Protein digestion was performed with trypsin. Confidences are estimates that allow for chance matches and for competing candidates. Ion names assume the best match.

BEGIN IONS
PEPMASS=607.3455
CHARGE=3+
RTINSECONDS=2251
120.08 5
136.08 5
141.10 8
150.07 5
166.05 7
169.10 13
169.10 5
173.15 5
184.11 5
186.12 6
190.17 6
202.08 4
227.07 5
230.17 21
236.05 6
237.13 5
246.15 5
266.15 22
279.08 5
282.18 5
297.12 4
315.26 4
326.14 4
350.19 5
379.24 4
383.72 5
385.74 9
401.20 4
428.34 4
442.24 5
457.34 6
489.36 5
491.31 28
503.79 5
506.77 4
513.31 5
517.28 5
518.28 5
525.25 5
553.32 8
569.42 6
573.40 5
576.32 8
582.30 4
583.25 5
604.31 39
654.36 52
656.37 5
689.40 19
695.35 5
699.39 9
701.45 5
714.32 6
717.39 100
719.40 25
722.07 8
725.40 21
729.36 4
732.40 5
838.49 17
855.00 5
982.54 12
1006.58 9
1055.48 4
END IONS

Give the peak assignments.
491.31: y2 +DK[TMT6plex] | 246.15: y2^2 | 654.36: y3 +Y | 725.40: y4 +A | 838.49: y5 +L | 1006.58: y7 +PA | 503.79: y7^2 | 517.28: b3 +[TMT6plex]-SEA | 604.31: b4 +S | 717.39: b5 +L | 982.54: b8 +PPA | 699.39: b5-H2O | 576.32: a4 | 689.40: a5 | 141.10: int. PA-CO | 169.10: int. PA | 266.15: int. PPA | 282.18: int. PAL | 136.08: immonium Y | 230.17: whole tag

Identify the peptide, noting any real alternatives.
- [TMT6plex]-SEASLPPALAYDK[TMT6plex] | 99%

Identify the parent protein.
RING-type E3 ubiquitin transferase (HaLaN_03459, A0A699YEH9, Haematococcus lacustris), residues 114 to 126.